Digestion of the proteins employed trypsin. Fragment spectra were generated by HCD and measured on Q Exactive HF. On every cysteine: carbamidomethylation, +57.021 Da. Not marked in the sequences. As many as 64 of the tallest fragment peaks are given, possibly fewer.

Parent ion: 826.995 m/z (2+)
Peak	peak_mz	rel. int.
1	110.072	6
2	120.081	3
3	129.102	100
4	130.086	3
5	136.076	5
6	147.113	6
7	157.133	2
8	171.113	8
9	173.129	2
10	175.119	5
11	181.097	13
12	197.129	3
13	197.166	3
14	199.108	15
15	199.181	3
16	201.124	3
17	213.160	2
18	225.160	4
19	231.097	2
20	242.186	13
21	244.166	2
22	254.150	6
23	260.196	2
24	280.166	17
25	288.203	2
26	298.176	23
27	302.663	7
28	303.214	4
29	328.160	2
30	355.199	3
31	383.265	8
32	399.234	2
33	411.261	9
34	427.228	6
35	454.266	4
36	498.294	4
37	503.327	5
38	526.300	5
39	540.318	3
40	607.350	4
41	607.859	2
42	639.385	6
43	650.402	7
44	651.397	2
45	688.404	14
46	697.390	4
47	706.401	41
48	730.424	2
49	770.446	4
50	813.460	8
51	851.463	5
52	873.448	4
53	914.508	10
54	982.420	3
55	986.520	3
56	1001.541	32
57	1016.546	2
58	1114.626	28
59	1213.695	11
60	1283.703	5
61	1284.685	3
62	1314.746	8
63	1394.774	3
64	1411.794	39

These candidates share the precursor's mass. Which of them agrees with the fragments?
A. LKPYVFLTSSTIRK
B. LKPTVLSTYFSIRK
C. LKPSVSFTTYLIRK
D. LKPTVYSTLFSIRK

B fits best. Matches among the b and y ions: 7 for A, 15 for B, 7 for C and 12 for D.

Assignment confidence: 0.99
Identified fragments: {"120.081": "F immonium", "129.102": "y1-H2O", "130.086": "y1-NH3", "136.076": "Y immonium", "147.113": "y1", "171.113": "internal PT-CO", "173.129": "internal TV-CO", "181.097": "internal PT-H2O", "199.108": "internal PT", "201.124": "internal TV", "213.160": "internal VL", "225.160": "b2-NH3", "242.186": "b2", "280.166": "internal PTV-H2O", "298.176": "internal PTV", "303.214": "y2", "411.261": "internal PTVL", "498.294": "internal PTVLS", "503.327": "y4", "607.350": "y10++", "650.402": "y5", "697.390": "y12-H2O++", "706.401": "y12++", "770.446": "y13++", "813.460": "y6", "914.508": "y7", "1001.541": "y8", "1114.626": "y9", "1213.695": "y10", "1314.746": "y11", "1394.774": "y12-NH3", "1411.794": "y12"}